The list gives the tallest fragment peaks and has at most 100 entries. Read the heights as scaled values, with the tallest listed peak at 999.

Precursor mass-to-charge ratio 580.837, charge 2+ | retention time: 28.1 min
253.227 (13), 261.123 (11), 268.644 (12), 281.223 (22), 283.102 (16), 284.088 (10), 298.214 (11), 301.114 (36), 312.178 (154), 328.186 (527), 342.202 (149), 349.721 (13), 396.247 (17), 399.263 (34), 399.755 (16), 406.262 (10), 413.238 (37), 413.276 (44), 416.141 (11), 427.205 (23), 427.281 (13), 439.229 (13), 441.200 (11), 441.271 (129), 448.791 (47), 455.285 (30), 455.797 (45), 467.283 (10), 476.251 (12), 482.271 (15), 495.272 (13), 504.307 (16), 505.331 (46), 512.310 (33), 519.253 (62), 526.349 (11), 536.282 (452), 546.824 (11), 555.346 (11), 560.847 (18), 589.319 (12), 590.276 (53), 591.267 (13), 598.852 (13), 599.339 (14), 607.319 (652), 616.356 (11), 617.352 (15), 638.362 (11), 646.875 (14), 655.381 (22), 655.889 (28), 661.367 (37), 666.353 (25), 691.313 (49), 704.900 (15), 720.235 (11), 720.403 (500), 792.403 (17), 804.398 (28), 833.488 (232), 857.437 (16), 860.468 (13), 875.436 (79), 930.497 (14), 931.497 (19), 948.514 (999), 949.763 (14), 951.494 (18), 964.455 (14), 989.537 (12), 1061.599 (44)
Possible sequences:
#1 VIDLLAPYTR (confidence 99%)
Calculated mass: 1159.6601 Da
Intensity explained: 75%
Species: Myxococcus xanthus
Residues the ladder does not order: Y8-R10
Fragment matches: 261.123 is internal PY; 298.214 is internal LLA; 328.186 is b3; 342.202 is internal IDL; 413.238 is internal DLLA; 413.276 is a4; 439.229 is y3; 441.271 is b4; 455.285 is internal IDLL; 519.253 is y4-NH3; 536.282 is y4; 607.319 is y5; 720.403 is y6; 833.488 is y7; 930.497 is y8-H2O; 948.514 is y8; 1061.599 is y9

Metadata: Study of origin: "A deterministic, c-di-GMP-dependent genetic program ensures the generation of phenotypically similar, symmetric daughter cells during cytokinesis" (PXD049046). Species sampled: Myxococcus xanthus. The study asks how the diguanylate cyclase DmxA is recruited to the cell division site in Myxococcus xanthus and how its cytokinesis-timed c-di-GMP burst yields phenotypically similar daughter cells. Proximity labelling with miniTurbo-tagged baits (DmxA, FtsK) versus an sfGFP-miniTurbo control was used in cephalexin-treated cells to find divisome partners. Conditions of this sample: material: cells; treatment: biotin 100 µM and cephalexin 35 µg/ml; time: 4 h; medium: 1% CTT liquid medium; extract: streptavidin enrichment of biotinylated proteins, on-bead tryptic digest. Proteolysis: trypsin. Spectra from Orbitrap Exploris 480, fragmentation method HCD.